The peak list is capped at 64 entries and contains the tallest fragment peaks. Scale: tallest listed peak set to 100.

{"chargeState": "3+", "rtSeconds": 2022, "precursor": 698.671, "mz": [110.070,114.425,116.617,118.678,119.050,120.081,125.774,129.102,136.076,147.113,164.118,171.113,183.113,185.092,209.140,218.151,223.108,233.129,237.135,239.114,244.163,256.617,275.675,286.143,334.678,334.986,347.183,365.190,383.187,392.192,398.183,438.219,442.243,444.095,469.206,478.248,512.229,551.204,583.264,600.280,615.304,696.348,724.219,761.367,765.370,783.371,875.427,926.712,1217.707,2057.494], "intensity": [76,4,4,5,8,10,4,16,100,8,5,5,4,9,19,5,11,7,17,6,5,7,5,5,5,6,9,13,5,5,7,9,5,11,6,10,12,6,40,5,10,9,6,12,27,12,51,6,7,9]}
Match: HVQM(ox)AISYATTPYHTTEK
Confidence: firm, 99%
Modified residues: oxidation on M4 | Calculated monoisotopic mass: 2092.9888 Da | Share of listed intensity explained: 74% | Order not fixed by the main ion series: H1-V2, Y8-T11, P12-Y13, T15-E17
Ion assignments: 110.070: imm. H, 129.102: y1-H2O, 136.076: imm. Y, 147.113: y1, 209.140: a2, 237.135: b2, 239.114: internal HT, 256.617: b4 2+, 347.183: b3-H2O, 365.190: b3, 383.187: b7-H2O 2+, 392.192: b7 2+, 398.183: internal PYH, 438.219: y7 2+, 469.206: internal HTTE, 478.248: y4, 512.229: b4, 583.264: b5, 600.280: internal PYHTT, 615.304: y5, 696.348: b6, 765.370: b7-H2O, 783.371: b7, 875.427: y7

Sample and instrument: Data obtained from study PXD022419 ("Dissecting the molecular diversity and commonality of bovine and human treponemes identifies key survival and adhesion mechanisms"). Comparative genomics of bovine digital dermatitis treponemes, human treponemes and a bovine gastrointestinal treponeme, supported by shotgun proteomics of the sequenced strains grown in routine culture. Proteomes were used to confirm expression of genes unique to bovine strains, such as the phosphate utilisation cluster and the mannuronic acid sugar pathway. Enzymatic digestion was performed using trypsin. Acquired on Q Exactive.